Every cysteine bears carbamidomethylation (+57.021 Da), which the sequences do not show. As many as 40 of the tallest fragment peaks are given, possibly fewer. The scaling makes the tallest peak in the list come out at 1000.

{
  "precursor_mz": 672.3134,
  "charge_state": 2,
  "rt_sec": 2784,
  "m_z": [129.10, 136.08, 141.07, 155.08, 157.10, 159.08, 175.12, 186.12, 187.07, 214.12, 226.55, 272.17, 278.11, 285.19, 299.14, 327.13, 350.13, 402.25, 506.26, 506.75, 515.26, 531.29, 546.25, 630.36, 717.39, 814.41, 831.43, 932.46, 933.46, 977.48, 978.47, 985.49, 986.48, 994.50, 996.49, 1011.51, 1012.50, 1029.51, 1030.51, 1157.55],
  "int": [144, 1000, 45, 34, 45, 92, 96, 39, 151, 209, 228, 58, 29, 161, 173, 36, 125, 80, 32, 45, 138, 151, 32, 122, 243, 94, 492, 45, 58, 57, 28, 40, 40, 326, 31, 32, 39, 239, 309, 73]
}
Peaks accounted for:
| m/z | ion |
|---|---|
| 175.12 | y1 |
| 402.25 | y3 |
| 531.29 | y4 |
| 630.36 | y5 |
| 717.39 | y6 |
| 831.43 | y7 |
| 994.50 | y8 |
| 1157.55 | y9 |
| 187.07 | b2 |
| 350.13 | b3 |
| 814.41 | y7-17 |
| 159.08 | a2 |
| 278.11 | YN internal |
| 299.14 | YY-28 internal |
| 327.13 | YY internal |
| 136.08 | imm Y |
Candidate: GEYYNSVENLR (99%)
Modified residues: none
Molecular formula: C58H86N16O21
Calculated mass: 1342.6153 Da
Error: -2.3 ppm
Bonds covered: 8 of 10
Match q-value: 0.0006
Source protein: NADH:ubiquinone oxidoreductase, NADH-binding (51 kD) subunit (Ferpe_1116, H9UCH4)
Location: 228-238
Organism: Fervidobacterium pennivorans
Order taken from the database: G1-E2, N9-L10

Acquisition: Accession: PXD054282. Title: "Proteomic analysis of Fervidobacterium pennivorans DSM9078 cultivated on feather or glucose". In terms of species, the sample is from Fervidobacterium pennivorans DSM 9078. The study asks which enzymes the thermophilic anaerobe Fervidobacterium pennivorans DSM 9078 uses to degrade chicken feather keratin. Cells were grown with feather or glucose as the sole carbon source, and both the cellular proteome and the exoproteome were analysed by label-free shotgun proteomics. Sample details: strain: DSM 9078; genome: CP003260. The enzyme used for digestion was trypsin. Source instrument: Orbitrap Exploris 480.